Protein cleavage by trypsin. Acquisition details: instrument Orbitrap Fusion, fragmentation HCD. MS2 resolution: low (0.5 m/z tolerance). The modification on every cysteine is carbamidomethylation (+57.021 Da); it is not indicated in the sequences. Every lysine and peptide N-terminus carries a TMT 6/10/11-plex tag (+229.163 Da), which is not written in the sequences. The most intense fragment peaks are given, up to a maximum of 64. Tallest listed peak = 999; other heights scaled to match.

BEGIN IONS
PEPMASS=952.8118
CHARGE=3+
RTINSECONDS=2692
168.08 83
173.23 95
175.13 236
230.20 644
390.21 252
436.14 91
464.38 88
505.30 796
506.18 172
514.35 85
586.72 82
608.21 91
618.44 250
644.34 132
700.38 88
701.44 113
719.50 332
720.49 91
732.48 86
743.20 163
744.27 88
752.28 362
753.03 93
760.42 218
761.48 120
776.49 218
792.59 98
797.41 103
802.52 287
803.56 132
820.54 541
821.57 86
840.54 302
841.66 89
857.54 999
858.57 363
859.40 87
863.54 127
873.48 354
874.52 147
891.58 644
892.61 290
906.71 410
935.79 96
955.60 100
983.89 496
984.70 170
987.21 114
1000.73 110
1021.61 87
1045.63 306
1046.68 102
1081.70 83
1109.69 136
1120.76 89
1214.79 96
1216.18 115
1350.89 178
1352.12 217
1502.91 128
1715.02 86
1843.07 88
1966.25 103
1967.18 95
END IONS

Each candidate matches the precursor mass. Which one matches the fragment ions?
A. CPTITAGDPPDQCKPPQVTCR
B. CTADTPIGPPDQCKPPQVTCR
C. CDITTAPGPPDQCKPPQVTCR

It's C: CDITTAPGPPDQCKPPQVTCR. Matched b and y ions by option: 17 for A, 14 for B and 21 for C.

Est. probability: 0.99
Explained peaks:
175.13  y1
390.21  b1
505.30  b2
506.18  b2 isotope
608.21  y8++
618.44  b3
701.44  b4-H2O
719.50  b4
720.49  b4 isotope
743.20  y10-H2O++
752.28  y10++
760.42  y6
761.48  y6 isotope
802.52  b5-H2O
803.56  b5-H2O isotope
820.54  b5
821.57  b5 isotope
840.54  y7-NH3
841.66  y7-NH3 isotope
857.54  y7
858.57  y7 isotope
863.54  a6
873.48  b6-H2O
874.52  b6-H2O isotope
891.58  b6
892.61  b6 isotope
906.71  y13++
983.89  y15++
1000.73  b14++
1045.63  b8
1046.68  b8 isotope
1214.79  y8
1502.91  y10
1715.02  y12